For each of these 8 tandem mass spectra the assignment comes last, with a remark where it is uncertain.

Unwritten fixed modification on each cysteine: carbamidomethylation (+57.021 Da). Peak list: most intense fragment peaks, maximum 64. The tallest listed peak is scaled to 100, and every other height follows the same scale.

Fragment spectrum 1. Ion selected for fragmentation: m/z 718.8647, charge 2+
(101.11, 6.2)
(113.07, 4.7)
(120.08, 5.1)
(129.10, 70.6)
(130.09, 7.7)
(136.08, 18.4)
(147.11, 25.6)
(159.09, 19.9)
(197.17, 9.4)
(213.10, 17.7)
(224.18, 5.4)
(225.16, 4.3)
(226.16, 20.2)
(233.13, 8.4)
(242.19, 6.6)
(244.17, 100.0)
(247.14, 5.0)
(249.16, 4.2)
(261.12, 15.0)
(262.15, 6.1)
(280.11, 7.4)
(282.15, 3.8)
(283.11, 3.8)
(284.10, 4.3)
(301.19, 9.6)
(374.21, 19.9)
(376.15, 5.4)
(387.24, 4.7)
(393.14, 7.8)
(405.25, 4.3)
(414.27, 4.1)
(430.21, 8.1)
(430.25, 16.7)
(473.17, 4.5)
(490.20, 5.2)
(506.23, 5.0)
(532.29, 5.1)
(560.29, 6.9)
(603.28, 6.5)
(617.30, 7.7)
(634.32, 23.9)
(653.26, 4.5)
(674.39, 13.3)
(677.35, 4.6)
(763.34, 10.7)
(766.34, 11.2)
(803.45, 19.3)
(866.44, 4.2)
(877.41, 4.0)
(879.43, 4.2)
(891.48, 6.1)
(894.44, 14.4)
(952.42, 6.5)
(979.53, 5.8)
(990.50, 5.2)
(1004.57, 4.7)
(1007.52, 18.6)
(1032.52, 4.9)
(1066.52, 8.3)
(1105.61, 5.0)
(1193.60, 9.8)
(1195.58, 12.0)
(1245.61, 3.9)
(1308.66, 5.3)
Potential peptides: not identified

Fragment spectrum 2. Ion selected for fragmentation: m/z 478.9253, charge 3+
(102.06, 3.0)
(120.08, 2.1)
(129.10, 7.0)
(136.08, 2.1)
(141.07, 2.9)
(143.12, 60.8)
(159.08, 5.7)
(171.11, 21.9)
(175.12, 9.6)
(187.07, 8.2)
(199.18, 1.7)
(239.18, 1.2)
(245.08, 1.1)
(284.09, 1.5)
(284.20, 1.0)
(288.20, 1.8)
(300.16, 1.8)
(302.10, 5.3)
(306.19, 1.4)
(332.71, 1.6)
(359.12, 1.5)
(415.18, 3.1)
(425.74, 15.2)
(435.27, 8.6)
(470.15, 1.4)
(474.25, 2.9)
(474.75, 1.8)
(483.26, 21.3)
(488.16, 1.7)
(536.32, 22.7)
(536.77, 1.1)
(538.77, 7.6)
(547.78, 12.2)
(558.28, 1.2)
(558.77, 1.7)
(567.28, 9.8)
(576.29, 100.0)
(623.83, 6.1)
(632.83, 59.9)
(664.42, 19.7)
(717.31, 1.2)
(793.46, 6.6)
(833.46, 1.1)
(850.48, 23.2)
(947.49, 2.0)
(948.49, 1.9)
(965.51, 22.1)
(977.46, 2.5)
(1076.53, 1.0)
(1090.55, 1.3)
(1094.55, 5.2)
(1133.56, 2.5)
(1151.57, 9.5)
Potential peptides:
#1 GILT(ph)KT(ph)ILFLR 95%
Fragment assignments:
- y8++, 576.29
- a2, 143.12
- y9++, 632.83
- b2, 171.11
- y8-H2O++, 567.28
- y1, 175.12
- y8, 1151.57
- y3, 435.27
- y9-H2O++, 623.83
- y8-H2O, 1133.56
- F immonium, 120.08
- y2, 288.20
- b3, 284.20

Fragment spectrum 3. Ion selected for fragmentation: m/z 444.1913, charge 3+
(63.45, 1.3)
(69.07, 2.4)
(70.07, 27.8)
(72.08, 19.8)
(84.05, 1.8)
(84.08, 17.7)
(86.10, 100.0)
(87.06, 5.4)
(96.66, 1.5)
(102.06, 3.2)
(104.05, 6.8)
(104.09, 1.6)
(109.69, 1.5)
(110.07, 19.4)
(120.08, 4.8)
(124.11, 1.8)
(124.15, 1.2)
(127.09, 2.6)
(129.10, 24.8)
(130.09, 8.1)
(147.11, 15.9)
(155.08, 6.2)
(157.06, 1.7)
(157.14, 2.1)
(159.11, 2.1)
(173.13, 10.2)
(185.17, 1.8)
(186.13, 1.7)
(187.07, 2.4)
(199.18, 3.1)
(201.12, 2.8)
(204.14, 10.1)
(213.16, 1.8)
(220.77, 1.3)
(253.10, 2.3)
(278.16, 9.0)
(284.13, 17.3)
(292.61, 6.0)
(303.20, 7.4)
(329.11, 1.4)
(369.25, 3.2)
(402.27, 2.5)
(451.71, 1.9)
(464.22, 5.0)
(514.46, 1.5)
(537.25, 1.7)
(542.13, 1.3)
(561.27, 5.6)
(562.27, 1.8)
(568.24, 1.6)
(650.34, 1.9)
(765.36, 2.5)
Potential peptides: not identified

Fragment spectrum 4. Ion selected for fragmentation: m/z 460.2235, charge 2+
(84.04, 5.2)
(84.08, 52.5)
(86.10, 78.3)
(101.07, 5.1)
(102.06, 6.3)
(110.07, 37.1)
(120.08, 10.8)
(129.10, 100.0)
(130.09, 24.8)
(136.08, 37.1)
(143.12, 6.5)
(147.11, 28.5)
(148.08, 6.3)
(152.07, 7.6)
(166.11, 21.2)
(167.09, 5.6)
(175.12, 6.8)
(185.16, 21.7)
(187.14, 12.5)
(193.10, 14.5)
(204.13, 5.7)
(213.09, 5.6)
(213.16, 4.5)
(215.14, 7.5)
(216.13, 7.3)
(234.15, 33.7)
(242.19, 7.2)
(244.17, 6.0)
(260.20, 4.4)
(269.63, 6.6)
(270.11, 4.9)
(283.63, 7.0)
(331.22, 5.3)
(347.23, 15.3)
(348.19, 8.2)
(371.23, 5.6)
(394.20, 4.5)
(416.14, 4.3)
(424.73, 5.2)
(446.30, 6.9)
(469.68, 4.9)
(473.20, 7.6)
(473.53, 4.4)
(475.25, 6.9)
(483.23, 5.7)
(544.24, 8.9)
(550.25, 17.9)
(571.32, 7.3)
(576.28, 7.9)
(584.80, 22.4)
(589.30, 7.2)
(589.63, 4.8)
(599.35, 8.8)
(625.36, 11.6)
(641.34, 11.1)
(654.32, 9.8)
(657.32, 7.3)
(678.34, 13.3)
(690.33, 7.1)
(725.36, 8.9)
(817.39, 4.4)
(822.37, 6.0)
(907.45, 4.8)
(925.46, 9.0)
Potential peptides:
#1 KNSY(ph)ISK 80%
#2 KNS(ph)YISK 20%
The site of the modification is ambiguous.
Fragment assignments under the best match:
- y1-H2O, 129.10
- L/I immonium, 86.10
- K-NH3 immonium, 84.08
- Y immonium, 136.08
- y2, 234.15
- y1, 147.11
- y1-NH3, 130.09
- y3, 347.23
- y2-H2O, 216.13

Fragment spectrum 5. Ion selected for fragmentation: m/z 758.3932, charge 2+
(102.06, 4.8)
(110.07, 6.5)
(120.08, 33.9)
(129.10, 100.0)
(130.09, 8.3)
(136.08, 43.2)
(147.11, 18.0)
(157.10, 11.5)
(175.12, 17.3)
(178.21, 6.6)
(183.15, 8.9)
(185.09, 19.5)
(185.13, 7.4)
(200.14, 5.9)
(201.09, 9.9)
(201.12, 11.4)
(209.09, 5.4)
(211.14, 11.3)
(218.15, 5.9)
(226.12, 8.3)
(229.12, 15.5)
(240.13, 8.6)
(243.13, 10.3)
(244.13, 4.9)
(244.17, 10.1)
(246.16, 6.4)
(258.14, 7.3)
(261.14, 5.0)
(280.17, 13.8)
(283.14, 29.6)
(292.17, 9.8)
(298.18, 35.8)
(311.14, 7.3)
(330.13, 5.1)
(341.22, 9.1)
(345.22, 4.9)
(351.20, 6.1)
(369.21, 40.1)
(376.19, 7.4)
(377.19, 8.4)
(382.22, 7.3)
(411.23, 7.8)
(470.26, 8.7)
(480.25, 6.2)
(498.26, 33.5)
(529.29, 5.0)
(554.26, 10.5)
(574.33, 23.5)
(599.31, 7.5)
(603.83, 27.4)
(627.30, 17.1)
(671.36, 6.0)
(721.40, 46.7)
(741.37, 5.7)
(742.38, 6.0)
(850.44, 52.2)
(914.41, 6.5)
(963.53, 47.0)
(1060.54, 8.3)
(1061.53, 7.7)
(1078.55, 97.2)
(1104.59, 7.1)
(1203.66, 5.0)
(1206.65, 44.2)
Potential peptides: unidentified

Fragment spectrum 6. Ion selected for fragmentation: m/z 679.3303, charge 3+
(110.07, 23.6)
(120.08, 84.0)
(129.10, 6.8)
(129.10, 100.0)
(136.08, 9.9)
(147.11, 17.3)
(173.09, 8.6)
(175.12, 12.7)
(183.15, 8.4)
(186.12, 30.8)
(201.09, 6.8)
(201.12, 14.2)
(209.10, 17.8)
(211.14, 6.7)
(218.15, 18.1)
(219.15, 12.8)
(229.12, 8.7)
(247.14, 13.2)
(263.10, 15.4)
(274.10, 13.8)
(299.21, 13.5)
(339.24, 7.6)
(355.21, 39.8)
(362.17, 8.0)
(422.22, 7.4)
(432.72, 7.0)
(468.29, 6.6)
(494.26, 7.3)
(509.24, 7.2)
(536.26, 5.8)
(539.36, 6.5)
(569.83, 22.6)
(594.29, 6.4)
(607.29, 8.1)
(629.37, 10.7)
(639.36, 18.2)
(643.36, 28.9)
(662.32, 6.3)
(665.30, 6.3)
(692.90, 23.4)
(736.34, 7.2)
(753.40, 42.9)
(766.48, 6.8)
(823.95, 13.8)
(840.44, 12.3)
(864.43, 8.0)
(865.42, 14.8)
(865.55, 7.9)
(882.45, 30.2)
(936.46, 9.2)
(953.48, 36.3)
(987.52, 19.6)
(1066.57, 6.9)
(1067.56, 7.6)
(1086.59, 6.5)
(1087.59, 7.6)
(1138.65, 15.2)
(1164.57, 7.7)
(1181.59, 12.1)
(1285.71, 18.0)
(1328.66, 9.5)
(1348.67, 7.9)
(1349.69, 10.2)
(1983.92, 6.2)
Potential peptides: not identified

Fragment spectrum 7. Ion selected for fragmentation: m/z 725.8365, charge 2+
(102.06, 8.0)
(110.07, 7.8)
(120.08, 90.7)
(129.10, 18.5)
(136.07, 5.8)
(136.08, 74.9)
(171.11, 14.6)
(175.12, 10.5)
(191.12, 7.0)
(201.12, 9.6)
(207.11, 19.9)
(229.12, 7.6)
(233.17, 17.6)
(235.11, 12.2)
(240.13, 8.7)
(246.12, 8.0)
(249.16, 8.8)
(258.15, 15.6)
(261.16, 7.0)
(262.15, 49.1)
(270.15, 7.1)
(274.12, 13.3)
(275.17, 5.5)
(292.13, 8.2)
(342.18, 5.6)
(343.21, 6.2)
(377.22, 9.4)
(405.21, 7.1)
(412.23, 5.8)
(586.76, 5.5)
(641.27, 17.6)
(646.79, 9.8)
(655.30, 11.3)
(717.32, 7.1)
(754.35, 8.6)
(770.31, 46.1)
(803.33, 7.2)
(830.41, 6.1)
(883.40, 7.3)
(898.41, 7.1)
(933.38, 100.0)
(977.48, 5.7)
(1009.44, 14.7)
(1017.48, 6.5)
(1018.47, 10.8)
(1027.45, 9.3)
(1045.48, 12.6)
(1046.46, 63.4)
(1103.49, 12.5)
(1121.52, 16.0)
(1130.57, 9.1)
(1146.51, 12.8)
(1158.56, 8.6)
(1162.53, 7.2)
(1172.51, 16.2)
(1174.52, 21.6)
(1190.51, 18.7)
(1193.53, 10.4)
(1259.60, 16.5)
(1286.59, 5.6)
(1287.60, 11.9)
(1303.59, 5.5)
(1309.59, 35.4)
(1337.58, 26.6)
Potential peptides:
#1 (ac)-KSFT(ph)PSFM(ox)IVR 80%
#2 (ac)-KSFTPS(ph)FM(ox)IVR 10%
The site of the modification is ambiguous.
Fragment assignments under the best match:
- F immonium, 120.08
- b6, 770.31
- b2, 258.15
- b1, 171.11
- y1, 175.12
- a3, 377.22
- b2-H2O, 240.13
- b3, 405.21

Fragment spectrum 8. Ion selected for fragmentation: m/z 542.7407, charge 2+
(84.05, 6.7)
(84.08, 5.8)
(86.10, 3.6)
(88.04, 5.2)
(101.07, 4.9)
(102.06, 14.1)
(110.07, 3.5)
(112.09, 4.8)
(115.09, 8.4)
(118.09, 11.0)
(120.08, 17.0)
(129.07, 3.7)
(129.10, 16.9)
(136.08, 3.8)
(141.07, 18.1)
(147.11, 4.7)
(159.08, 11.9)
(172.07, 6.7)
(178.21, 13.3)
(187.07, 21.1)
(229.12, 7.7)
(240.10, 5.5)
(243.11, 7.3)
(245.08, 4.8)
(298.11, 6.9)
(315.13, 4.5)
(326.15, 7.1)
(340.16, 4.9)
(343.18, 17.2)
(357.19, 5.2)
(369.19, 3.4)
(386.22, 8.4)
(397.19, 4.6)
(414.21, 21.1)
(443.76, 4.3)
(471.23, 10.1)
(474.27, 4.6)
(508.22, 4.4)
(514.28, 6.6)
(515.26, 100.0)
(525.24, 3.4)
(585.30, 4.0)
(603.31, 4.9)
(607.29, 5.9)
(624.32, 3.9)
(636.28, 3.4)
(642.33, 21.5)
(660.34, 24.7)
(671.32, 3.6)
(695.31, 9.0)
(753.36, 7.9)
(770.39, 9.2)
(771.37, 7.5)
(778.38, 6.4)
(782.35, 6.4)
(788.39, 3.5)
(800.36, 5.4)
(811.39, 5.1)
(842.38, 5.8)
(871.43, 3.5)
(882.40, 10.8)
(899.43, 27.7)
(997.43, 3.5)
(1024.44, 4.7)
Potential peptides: not identified

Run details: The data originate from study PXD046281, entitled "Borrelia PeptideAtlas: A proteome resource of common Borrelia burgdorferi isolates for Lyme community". The sample analysed here came from Borreliella burgdorferi. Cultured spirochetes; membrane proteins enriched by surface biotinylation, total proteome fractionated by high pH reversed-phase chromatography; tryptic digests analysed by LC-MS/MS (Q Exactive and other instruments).